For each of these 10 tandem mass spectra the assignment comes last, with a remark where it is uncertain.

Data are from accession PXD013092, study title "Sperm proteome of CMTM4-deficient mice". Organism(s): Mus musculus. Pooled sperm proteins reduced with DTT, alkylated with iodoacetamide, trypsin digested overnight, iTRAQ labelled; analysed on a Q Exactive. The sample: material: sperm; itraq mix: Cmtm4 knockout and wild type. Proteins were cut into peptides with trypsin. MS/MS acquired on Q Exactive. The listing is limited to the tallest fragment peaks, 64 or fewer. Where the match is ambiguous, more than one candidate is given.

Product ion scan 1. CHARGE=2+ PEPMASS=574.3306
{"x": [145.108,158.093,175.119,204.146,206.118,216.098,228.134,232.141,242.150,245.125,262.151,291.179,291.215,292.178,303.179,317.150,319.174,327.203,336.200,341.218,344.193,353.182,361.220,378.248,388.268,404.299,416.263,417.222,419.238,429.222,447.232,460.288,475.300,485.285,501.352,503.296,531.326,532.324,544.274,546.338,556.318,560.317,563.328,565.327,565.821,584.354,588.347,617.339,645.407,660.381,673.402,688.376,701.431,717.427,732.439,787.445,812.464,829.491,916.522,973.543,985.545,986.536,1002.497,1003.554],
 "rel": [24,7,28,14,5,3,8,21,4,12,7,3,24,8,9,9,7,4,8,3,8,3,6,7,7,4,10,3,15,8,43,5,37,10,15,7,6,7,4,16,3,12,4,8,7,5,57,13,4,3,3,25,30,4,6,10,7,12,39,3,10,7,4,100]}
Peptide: [+144.1021]-SSQIGAVVSR, probability 99%
Molecular formula: C45[13C]3H86N15[15N]O16 | Error: -1.1 ppm | Taxon: Mus musculus
Annotation: 145.108 = tag ion; 158.093 = y1-17; 175.119 = y1; 204.146 = a1; 216.098 = internal-SQ; 228.134 = internal-GAV; 232.141 = b1; 242.150 = internal-QI; 245.125 = y2-17; 262.151 = y2; 291.179 = a2; 319.174 = b2; 327.203 = internal-GAVV; 341.218 = internal-IGAV; 344.193 = y3-17; 361.220 = y3; 419.238 = a3; 429.222 = b3-18; 447.232 = b3; 460.288 = y4; 531.326 = y5; 532.324 = a4; 560.317 = b4; 565.327 = prec-18^2+; 565.821 = prec-17^2+; 588.347 = y6; 617.339 = b5; 660.381 = a6; 688.376 = b6; 701.431 = y7; 787.445 = b7; 812.464 = y8-17; 829.491 = y8; 916.522 = y9; 973.543 = b9

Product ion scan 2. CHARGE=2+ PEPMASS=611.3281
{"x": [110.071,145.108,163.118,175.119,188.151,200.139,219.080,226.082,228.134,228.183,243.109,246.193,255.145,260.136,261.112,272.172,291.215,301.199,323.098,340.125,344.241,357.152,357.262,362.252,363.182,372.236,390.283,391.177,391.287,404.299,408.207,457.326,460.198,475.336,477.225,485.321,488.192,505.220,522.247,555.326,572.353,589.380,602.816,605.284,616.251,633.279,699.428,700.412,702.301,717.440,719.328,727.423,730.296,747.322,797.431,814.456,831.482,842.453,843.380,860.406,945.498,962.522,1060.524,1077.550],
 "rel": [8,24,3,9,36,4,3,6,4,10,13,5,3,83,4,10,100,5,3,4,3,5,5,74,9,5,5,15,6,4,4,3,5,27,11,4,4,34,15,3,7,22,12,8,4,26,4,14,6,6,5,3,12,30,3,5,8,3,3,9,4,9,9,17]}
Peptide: [+144.1021]-DMNQNLAK[+144.1021], probability 99%
Molecular formula: C45[13C]6H88N14[15N]2O16S | Error: -0.9 ppm | Taxon: Mus musculus
Annotation: 145.108 = tag ion; 200.139 = internal-NL-28; 228.134 = internal-NL; 243.109 = internal-NQ; 260.136 = b1; 291.215 = y1; 344.241 = y2-18; 357.152 = internal-NQN; 362.252 = y2; 363.182 = a2; 391.177 = b2; 457.326 = y3-18; 475.336 = y3; 477.225 = a3; 488.192 = b3-17; 505.220 = b3; 572.353 = y4-17; 589.380 = y4; 602.816 = prec-17^2+; 605.284 = a4; 616.251 = b4-17; 633.279 = b4; 700.412 = y5-17; 717.440 = y5; 719.328 = a5; 730.296 = b5-17; 747.322 = b5; 814.456 = y6-17; 831.482 = y6; 843.380 = b6-17; 860.406 = b6; 945.498 = y7-17; 962.522 = y7

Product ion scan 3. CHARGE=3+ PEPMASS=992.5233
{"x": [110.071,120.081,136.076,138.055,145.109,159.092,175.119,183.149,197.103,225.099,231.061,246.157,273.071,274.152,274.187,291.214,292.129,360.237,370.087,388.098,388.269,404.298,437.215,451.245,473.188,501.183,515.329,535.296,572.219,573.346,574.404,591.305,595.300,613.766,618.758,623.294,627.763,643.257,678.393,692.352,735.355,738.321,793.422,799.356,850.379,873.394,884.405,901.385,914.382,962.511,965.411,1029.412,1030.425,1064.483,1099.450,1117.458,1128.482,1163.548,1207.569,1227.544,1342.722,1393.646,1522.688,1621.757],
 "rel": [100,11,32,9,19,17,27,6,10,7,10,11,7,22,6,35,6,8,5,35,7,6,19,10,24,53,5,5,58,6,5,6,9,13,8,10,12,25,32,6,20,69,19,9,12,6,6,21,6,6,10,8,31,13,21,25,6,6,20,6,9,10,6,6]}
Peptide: [+144.1021]-RLLEEVQAC[+57.0215]FSRPPSVVVSC[+57.0215]AGITR, probability 60%; alternatively none of these, probability 40%
Annotation: 120.081 = Imm-F; 145.109 = tag ion; 175.119 = y1; 793.422 = y15^2+; 962.511 = y9; 1342.722 = y13

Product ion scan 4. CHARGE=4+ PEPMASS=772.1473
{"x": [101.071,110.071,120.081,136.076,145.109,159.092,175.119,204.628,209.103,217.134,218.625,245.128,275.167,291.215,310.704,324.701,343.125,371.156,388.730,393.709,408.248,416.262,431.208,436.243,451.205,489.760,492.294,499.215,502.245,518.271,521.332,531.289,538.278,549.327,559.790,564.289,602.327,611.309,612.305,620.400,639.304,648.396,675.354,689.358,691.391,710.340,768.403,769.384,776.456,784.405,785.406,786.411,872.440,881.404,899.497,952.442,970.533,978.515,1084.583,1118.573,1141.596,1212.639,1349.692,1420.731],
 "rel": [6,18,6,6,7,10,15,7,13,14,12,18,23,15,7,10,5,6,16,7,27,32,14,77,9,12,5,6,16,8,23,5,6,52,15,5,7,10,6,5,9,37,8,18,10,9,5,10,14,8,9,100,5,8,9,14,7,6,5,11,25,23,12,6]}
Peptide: [+144.1021]-GPHLVQSDGTVPFWAHAGNAIPSADQIR, probability 99%
Molecular formula: C135[13C]3H209N40[15N]O40 | Error: -1.6 ppm | Taxon: Mus musculus
Annotation: 101.071 = Imm-Q; 110.071 = Imm-H; 120.081 = Imm-F; 145.109 = tag ion; 159.092 = Imm-W; 175.119 = y1; 209.103 = internal-AH; 217.134 = internal-PF-28; 218.625 = b3^2+; 245.128 = internal-PF; 275.167 = b4^2+; 324.701 = b5^2+; 371.156 = internal-PSAD; 388.730 = b6^2+; 393.709 = y7^2+; 408.248 = a3; 416.262 = y3; 431.208 = internal-PFW; 436.243 = b3; 489.760 = b8^2+; 499.215 = internal-PSADQ; 502.245 = internal-PFWA; 518.271 = b9^2+; 521.332 = a4; 531.289 = y4; 549.327 = b4; 559.790 = b10-18^2+; 602.327 = y5; 620.400 = a5; 639.304 = internal-PFWAH; 648.396 = b5; 675.354 = y13^2+; 689.358 = y6; 710.340 = internal-PFWAHA; 768.403 = y7-18; 769.384 = y7-17; 776.456 = b6; 786.411 = y7; 899.497 = y8; 970.533 = y9; 978.515 = b8; 1084.583 = y10; 1118.573 = b10-18; 1141.596 = y11; 1212.639 = y12; 1349.692 = y13; 1420.731 = y14

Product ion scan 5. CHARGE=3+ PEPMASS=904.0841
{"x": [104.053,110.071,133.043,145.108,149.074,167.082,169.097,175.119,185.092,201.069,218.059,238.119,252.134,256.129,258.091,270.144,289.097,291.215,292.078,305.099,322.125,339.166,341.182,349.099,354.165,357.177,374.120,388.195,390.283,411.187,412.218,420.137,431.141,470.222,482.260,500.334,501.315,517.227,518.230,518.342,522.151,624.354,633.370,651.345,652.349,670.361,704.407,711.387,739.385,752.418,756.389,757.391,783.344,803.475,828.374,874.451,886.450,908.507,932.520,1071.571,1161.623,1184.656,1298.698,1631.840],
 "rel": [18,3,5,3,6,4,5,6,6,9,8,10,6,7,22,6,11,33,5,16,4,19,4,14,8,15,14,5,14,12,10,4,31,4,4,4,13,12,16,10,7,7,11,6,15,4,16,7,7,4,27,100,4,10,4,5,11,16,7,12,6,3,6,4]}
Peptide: [+42.0106]-MMC[+57.0215]GAPSATMPATAETQEVADQVK[+144.1021], probability 90%
Molecular formula: C108[13C]3H184N29[15N]O40S4 | Error: +2.4 ppm | Taxon: Mus musculus
Annotation: 104.053 = Imm-M; 133.043 = Imm-C(cam); 145.108 = tag ion; 238.119 = internal-APS-18; 252.134 = internal-PAT-18; 256.129 = internal-APS; 270.144 = internal-PAT; 289.097 = internal-C[+57.0215]GA; 291.215 = y1; 305.099 = b2; 339.166 = internal-QEV-18; 341.182 = internal-PATA; 349.099 = internal-MC[+57.0215]G; 357.177 = internal-QEV; 390.283 = y2; 420.137 = internal-MC[+57.0215]GA; 470.222 = internal-PATAE; 500.334 = y3-18; 501.315 = y3-17; 518.342 = y3; 522.151 = b4; 633.370 = y4; 704.407 = y5; 803.475 = y6; 932.520 = y7; 1161.623 = y9

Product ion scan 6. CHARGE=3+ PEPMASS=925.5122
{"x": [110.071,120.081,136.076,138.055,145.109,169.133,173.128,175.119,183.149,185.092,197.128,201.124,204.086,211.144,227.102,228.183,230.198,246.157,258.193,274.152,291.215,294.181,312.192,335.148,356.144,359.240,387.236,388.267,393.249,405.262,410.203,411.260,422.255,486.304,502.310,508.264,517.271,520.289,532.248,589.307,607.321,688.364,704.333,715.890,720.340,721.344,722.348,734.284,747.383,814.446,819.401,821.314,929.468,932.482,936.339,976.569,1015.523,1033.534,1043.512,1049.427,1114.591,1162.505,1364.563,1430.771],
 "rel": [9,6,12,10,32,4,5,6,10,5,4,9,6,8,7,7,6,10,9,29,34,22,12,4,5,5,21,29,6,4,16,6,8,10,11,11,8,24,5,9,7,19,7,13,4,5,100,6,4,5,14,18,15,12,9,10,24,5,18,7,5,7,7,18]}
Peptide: [+144.1021]-LFDSDPITVVLPEEVSK[+144.1021]DNPK[+144.1021], probability 99%
Molecular formula: C117[13C]9H204N27[15N]3O39 | Error: +1.2 ppm | Taxon: Mus musculus
Annotation: 120.081 = Imm-F; 145.109 = tag ion; 173.128 = internal-TV-28; 183.149 = internal-PI-28; 201.124 = internal-TV; 211.144 = internal-PI; 227.102 = internal-PE; 230.198 = a1; 258.193 = b1; 291.215 = y1; 294.181 = internal-PIT-18; 312.192 = internal-PIT; 356.144 = internal-PEE; 388.267 = y2; 405.262 = b2; 411.260 = internal-PITV; 502.310 = y3; 520.289 = b3; 589.307 = b4-18; 607.321 = b4; 704.333 = b5-18; 715.890 = y10^2+; 722.348 = b5; 814.446 = internal-PEEVSK[+144.1021]; 819.401 = b6; 932.482 = b7; 976.569 = y6; 1015.523 = b8-18; 1033.534 = b8; 1114.591 = b9-18; 1430.771 = y10

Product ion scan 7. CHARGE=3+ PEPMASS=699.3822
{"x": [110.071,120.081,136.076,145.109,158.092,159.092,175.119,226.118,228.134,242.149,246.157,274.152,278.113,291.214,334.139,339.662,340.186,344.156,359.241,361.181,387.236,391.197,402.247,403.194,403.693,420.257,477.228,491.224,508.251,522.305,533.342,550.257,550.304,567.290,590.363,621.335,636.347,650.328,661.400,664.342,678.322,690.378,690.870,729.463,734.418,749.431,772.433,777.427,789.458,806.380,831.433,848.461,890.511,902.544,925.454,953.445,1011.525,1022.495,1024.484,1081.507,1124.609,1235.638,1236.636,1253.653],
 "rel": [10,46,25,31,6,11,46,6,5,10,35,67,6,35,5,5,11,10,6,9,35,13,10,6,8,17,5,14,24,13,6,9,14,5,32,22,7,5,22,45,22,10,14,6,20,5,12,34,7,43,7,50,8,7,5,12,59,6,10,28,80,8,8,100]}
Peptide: [+144.1021]-EEFQQFAGLLQAGIEK[+144.1021], probability 99%
Molecular formula: C90[13C]6H150N22[15N]2O28 | Error: +2.6 ppm | Taxon: Mus musculus
Annotation: 120.081 = Imm-F; 145.109 = tag ion; 242.149 = internal-AGL; 246.157 = a1; 274.152 = b1; 291.214 = y1; 402.247 = y2-18; 403.194 = b2; 420.257 = y2; 533.342 = y3; 550.257 = b3; 590.363 = y4; 650.328 = a4; 661.400 = y5; 678.322 = b4; 772.433 = y6-17; 789.458 = y6; 806.380 = b5; 902.544 = y7; 925.454 = a6; 953.445 = b6; 1024.484 = b7; 1081.507 = b8

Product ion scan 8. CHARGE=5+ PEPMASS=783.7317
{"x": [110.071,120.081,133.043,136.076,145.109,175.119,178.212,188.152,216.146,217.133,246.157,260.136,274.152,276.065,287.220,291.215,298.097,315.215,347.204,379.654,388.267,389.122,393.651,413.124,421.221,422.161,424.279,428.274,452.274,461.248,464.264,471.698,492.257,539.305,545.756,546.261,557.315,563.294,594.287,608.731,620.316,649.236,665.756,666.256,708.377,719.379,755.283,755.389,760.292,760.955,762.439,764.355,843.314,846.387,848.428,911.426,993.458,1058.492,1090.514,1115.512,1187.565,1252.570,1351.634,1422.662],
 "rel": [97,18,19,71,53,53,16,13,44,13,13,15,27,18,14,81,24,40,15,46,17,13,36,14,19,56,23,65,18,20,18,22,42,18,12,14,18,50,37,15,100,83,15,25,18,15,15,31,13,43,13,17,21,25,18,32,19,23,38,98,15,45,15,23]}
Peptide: [+144.1021]-DC[+57.0215]NDHGVC[+57.0215]NNLQHC[+57.0215]HC[+57.0215]DIGYNPPFC[+57.0215]EEHK[+144.1021], probability 99%
Molecular formula: C155[13C]6H236N50[15N]2O53S5 | Error: +2.7 ppm | Taxon: Mus musculus
Annotation: 110.071 = Imm-H; 120.081 = Imm-F; 133.043 = Imm-C(cam); 136.076 = Imm-Y; 145.109 = tag ion; 260.136 = b1; 276.065 = internal-C[+57.0215]D; 291.215 = y1; 298.097 = internal-HC[+57.0215]; 389.122 = internal-C[+57.0215]NN; 393.651 = b5^2+; 413.124 = internal-HC[+57.0215]D; 422.161 = b6^2+; 428.274 = y2; 471.698 = b7^2+; 539.305 = y3-18; 545.756 = y7^2+; 546.261 = y7^2+ 13C; 557.315 = y3; 594.287 = y8^2+; 608.731 = b9^2+; 649.236 = b4; 665.756 = b10^2+; 666.256 = b10^2+ 13C; 760.292 = internal-PPFC[+57.0215]EE; 760.955 = b17^3+; 843.314 = b6; 846.387 = y5; 993.458 = y6; 1090.514 = y7; 1187.565 = y8

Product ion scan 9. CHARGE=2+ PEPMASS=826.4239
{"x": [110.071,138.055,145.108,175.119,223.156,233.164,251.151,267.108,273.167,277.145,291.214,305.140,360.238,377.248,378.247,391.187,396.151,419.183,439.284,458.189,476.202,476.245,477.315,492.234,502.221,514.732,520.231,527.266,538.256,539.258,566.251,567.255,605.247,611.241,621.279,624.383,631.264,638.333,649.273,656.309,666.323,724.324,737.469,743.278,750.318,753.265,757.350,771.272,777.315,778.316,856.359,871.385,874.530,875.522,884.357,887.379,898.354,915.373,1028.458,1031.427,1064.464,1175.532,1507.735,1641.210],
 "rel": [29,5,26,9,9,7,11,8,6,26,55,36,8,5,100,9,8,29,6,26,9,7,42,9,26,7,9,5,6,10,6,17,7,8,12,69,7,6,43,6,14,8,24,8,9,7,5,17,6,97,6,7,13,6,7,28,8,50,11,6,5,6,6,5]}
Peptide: [+144.1021]-C[+57.0215]NTEEHIFVSK[+144.1021], probability 99%
Molecular formula: C66[13C]6H114N18[15N]2O22S | Error: +3.2 ppm | Taxon: Mus musculus
Annotation: 110.071 = Imm-H; 145.108 = tag ion; 223.156 = internal-HI-28; 251.151 = internal-HI; 267.108 = internal-EH; 277.145 = a1; 291.214 = y1; 305.140 = b1; 360.238 = y2-18; 378.247 = y2; 391.187 = a2; 396.151 = internal-EEH; 419.183 = b2; 458.189 = b6^2+; 477.315 = y3; 492.234 = a3; 502.221 = b3-18; 514.732 = b7^2+; 520.231 = b3; 621.279 = a4; 624.383 = y4; 631.264 = b4-18; 649.273 = b4; 737.469 = y5; 750.318 = a5; 778.316 = b5; 874.530 = y6; 887.379 = a6; 898.354 = b6-17; 915.373 = b6; 1028.458 = b7; 1175.532 = b8

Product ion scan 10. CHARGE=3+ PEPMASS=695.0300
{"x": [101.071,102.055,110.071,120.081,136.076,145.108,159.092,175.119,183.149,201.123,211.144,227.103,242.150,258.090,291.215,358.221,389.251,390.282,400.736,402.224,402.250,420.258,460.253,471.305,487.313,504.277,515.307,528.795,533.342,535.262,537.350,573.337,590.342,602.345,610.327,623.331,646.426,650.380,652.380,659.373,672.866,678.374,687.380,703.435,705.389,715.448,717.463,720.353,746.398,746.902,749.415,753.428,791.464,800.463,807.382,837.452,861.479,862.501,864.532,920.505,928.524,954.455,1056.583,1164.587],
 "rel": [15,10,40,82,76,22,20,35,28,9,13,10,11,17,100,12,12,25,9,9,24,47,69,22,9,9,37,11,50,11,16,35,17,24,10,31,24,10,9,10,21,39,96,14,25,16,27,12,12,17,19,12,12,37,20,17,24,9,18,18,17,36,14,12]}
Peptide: [+144.1021]-NVIMFLGDGMGVSTVTAAR, probability 99%
Molecular formula: C87[13C]3H151N24[15N]O27S2 | Error: -2.0 ppm
Annotation: 120.081 = Imm-F; 145.108 = tag ion; 175.119 = y1; 358.221 = b2; 471.305 = b3; 602.345 = b4; 687.380 = y7-18; 705.389 = y7; 749.415 = b5; 861.479 = y9; 862.501 = b6